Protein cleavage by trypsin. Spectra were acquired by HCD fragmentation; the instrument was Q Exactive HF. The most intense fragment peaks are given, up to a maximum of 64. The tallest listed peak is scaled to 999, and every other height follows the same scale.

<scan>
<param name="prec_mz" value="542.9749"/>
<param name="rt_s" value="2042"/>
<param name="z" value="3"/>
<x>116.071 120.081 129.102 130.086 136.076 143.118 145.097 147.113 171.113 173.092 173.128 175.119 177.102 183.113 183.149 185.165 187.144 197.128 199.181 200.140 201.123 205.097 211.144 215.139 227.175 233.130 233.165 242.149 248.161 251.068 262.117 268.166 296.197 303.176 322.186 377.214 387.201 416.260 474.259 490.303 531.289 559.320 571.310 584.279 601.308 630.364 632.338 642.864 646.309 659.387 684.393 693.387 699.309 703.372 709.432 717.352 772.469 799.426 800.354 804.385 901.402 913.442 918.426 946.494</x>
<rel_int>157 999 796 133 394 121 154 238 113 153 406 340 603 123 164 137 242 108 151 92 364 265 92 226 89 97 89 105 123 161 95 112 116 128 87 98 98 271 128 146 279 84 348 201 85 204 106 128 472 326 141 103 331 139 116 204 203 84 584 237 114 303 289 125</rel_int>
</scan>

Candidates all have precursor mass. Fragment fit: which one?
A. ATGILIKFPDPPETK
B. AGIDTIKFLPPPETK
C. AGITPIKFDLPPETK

C
Matches among the b and y ions: 6 for A, 6 for B and 10 for C.

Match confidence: 0.99
Fragment matches: y2-NH3^2 = 116.071 | imm. F = 120.081 | y1-H2O = 129.102 | y1-NH3 = 130.086 | y1 = 147.113 | b3 = 242.149 | y2 = 248.161 | y4 = 474.259 | y5 = 571.310 | y11^2 = 642.864 | y6 = 684.393 | y12^2 = 693.387 | y7 = 799.426 | y8 = 946.494
Further peaks fit a co-eluting peptide: GFGFVTVNSADDIQR, charge 3, m/z 542.60; its peaks: y1 = 175.119 | b2 = 205.097 | b3 = 262.117 | y2 = 303.176 | y3 = 416.260 | y4 = 531.289 | y6 = 717.352 | y7 = 804.385 | y8 = 918.426